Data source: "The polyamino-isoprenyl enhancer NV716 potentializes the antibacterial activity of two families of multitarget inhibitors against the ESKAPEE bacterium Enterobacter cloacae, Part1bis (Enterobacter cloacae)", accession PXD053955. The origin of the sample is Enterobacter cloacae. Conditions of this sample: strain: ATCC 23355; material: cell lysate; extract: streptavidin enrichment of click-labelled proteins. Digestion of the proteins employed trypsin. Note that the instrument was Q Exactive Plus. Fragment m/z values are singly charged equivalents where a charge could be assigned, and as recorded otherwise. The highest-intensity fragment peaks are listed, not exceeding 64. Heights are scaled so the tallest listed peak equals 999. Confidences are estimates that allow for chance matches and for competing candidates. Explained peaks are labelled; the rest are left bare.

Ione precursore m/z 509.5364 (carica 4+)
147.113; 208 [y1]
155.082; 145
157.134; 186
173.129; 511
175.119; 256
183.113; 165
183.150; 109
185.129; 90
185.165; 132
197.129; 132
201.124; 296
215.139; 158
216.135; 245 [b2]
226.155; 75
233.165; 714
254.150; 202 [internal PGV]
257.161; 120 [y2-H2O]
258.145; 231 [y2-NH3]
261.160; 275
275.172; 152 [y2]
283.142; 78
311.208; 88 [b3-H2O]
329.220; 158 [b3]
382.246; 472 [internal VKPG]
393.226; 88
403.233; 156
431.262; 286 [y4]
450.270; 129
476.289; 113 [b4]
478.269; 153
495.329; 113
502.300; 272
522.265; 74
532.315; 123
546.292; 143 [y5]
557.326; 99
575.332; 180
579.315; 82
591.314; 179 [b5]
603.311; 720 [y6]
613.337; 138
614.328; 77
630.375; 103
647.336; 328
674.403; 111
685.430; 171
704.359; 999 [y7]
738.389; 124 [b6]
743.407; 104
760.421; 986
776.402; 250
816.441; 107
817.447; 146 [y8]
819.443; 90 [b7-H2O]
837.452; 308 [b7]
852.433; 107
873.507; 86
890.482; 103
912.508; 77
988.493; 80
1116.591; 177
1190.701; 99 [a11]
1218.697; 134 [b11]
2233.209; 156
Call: SKIFDFVKPGVITGDGVQK [firm]
Mods: none | Elemental formula: C94H151N23O27 | Monoisotopic mass: 2034.1150 Da | Cleavages seen: 13 of 18 | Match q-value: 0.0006 | Protein's organism: Enterobacter cloacae | Measured neutral mass: 2034.116 Da